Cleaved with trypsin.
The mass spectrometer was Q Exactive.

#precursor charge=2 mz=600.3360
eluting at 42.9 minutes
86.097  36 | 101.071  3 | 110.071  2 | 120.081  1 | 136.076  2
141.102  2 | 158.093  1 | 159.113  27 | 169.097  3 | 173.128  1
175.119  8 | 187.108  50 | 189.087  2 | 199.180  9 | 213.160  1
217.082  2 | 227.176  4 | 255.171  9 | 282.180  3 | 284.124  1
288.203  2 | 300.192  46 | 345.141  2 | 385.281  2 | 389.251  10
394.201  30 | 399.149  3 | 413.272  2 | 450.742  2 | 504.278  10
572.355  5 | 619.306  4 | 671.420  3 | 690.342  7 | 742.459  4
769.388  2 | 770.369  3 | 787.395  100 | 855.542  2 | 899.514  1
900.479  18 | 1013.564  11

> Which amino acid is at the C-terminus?
R, that is, arginine.

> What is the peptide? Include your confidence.
SVILPADDTLR
Confidence: almost certain, 99%

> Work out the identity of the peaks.
86.097 is imm L/I, 158.093 is y1-NH3, 159.113 is a2, 169.097 is b2-H2O, 175.119 is y1, 187.108 is b2, 189.087 is internal DT-CO, 199.180 is internal IL-CO, 213.160 is internal VI, 217.082 is internal DT, 227.176 is internal IL, 282.180 is b3-H2O, 284.124 is internal PAD, 288.203 is y2, 300.192 is b3, 385.281 is a4, 389.251 is y3, 394.201 is y7++, 399.149 is internal PADD, 413.272 is b4, 450.742 is y8++, 504.278 is y4, 619.306 is y5, 690.342 is y6, 769.388 is y7-H2O, 770.369 is y7-NH3, 787.395 is y7, 900.479 is y8, 1013.564 is y9